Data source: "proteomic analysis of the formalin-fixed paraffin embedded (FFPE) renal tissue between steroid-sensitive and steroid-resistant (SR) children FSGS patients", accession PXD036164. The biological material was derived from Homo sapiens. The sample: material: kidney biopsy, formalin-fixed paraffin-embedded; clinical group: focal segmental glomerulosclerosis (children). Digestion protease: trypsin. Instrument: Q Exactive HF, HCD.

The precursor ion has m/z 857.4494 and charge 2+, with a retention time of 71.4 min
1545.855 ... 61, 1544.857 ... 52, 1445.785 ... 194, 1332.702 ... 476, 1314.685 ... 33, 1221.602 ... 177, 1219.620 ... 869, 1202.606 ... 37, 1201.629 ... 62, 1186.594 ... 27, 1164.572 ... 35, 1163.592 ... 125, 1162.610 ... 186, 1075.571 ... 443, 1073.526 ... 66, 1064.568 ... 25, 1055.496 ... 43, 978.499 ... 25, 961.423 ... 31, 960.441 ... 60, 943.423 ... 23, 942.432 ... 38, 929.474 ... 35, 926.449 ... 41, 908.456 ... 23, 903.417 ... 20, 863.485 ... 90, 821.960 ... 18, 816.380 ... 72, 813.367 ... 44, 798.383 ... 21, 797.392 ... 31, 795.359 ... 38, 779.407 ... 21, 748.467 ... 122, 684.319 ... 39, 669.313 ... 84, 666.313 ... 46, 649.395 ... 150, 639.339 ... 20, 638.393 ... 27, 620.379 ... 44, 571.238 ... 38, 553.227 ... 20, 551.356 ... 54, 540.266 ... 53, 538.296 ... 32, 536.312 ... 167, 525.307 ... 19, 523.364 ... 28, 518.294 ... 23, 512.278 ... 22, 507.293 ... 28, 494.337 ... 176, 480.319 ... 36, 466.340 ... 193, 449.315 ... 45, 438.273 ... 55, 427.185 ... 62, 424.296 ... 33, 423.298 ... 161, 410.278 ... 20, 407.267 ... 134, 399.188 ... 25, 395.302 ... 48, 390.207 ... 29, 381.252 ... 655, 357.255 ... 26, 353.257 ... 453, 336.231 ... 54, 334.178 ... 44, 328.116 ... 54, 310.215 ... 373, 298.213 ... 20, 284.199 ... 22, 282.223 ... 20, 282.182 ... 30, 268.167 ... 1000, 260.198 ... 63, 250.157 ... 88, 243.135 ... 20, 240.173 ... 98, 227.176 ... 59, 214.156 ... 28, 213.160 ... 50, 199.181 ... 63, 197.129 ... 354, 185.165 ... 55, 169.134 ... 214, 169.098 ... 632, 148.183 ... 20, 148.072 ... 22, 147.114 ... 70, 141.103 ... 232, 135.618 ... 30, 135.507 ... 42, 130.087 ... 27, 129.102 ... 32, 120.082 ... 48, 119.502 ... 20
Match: no reliable match
Neutral mass: 1712.884 Da